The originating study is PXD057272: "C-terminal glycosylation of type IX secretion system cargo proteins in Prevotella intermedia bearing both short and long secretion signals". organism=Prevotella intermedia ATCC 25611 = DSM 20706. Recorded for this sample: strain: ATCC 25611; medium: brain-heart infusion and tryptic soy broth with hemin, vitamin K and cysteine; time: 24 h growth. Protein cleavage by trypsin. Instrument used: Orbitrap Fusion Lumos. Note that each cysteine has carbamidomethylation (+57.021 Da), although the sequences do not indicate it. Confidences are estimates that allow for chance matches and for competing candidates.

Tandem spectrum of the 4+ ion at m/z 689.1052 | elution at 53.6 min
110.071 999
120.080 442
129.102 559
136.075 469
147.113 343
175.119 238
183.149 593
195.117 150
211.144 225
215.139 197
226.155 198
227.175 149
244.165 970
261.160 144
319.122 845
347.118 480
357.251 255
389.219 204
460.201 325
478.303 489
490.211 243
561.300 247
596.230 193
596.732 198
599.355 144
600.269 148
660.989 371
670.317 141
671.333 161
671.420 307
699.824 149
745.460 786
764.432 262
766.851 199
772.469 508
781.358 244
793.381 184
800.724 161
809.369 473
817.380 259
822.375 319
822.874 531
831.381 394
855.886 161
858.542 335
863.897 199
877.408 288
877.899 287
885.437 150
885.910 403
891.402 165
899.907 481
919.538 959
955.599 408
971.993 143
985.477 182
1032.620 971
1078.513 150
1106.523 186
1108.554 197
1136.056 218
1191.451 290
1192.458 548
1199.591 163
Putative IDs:
- VSNQGNLVEFTLGYTHPIFLQLPK + a calcium ion in place of two protons (+37.947 Da) (site open) 0.40
Peaks accounted for: 110.071 (imm H); 244.165 (y2); 745.460 (y6); 129.102 (y1-H2O); 478.303 (y8^2); 899.907 (b16^2); 136.075 (imm Y); 120.080 (imm F); 955.599 (y8); 147.113 (y1); 858.542 (y7); 357.251 (y3); 389.219 (int. FLQ); 226.155 (y2-H2O); 891.402 (b16-NH3^2); 1078.513 (b19^2); 600.269 (b6); 599.355 (int. PIFLQ)